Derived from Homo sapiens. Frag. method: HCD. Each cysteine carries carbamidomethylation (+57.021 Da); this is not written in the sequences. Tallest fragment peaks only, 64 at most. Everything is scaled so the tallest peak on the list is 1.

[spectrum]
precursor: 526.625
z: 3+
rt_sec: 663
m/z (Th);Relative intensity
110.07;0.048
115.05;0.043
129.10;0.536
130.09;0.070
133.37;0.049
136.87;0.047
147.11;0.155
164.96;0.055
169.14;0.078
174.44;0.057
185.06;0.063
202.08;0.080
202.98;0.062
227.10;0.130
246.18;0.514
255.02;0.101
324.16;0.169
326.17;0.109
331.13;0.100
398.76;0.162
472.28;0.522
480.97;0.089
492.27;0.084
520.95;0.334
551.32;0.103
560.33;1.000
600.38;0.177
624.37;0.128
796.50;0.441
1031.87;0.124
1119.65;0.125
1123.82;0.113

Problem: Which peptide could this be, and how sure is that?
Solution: NSEKPPEPVKPEVK (confidence 99%)

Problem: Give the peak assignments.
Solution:
| m/z | ion |
|---|---|
| 129.10 | y1-H2O |
| 130.09 | y1-NH3 |
| 147.11 | y1 |
| 185.06 | b2-NH3 |
| 202.08 | b2 |
| 227.10 | PE internal |
| 246.18 | y2 |
| 324.16 | PPE internal |
| 326.17 | EPV internal |
| 331.13 | b3 |
| 398.76 | y7 2+ |
| 472.28 | y4 |
| 520.95 | precursor-NH3 3+ |
| 551.32 | y10-H2O 2+ |
| 560.33 | y10 2+ |
| 600.38 | y5 |
| 624.37 | y11 2+ |
| 796.50 | y7 |
| 1119.65 | y10 |